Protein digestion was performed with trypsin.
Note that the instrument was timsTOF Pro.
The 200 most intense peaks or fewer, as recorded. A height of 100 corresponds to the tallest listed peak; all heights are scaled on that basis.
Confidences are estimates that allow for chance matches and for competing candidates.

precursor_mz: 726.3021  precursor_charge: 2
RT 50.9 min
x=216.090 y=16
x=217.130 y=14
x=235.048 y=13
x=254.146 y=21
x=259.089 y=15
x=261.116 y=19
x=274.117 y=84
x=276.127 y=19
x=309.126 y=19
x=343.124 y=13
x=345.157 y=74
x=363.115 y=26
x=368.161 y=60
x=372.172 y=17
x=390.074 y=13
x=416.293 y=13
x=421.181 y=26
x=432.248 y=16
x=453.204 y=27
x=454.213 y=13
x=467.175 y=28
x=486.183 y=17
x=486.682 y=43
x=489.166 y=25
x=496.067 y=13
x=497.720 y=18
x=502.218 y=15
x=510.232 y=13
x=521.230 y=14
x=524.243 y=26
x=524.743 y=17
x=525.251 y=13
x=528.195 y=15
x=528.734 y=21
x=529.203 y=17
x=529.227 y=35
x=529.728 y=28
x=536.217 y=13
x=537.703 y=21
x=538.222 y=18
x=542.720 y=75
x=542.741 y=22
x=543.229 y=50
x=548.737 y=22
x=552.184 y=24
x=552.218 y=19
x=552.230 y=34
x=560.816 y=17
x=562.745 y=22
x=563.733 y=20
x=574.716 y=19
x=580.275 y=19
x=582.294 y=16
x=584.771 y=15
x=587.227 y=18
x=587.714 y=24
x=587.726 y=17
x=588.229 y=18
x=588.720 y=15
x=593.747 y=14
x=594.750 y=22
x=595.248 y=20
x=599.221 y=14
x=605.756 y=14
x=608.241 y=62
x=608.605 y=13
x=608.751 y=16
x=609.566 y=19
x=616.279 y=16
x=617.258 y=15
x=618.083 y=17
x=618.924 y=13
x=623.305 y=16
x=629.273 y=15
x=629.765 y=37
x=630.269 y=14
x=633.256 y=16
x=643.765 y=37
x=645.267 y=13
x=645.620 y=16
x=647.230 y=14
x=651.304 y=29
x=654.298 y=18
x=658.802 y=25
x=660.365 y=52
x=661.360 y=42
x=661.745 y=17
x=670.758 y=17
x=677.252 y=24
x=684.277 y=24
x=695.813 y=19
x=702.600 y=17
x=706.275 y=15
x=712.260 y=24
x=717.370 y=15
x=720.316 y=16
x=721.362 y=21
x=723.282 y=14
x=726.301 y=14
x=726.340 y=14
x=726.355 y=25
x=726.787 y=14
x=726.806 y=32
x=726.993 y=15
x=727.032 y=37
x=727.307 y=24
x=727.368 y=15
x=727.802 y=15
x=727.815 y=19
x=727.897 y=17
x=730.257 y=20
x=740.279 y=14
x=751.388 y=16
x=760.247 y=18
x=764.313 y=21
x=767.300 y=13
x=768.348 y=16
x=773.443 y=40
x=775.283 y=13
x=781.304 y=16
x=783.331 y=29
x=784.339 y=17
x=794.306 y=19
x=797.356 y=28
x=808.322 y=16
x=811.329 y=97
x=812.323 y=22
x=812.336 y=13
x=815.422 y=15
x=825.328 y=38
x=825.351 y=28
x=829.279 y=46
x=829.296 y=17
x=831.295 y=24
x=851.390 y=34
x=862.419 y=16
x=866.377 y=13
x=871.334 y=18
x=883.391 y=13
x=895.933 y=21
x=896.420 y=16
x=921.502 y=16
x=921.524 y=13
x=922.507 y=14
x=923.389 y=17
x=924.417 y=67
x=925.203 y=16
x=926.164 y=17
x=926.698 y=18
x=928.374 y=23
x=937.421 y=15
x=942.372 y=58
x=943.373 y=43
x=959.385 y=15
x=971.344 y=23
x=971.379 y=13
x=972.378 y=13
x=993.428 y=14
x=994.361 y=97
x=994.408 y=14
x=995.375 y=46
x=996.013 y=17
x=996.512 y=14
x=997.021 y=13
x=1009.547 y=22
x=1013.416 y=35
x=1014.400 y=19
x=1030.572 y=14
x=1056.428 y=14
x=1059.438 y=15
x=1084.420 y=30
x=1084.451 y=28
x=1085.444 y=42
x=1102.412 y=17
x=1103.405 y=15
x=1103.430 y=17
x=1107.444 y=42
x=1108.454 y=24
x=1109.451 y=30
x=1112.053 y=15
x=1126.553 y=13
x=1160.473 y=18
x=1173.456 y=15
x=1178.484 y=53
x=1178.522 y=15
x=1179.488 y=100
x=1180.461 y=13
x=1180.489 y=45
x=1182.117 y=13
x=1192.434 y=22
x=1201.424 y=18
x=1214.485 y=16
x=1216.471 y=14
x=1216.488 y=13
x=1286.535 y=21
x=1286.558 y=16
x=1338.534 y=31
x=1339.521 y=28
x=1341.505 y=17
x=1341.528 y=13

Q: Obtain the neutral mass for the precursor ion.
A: 1450.590 Da, i.e. (m/z − 1.00728) × 2.

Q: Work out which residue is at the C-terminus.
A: That is phenylalanine (F).

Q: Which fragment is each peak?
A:
ion	m/z
b2	274.117
b3	345.157
int(C(+57.02)MA)	363.115
y3	368.161
y4	528.195
b9(2+)	542.741
b10(2+)	608.241
b11(2+)	643.765
precursor(2+)	726.301
y6	764.313
a7	797.356
b7	825.351
a8	896.420
b8	924.417
y8	994.361
b9	1084.451
y9	1107.444
y9 iso1	1108.454
y9 iso2	1109.451
y10-H2O	1160.473
y10	1178.484
b11	1286.535
y11	1338.534

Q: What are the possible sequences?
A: IC(+57.02)ALDDHVC(+57.02)MAF (99%)

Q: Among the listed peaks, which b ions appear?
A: b2, b3, b7, b8, b9, b10 and b11.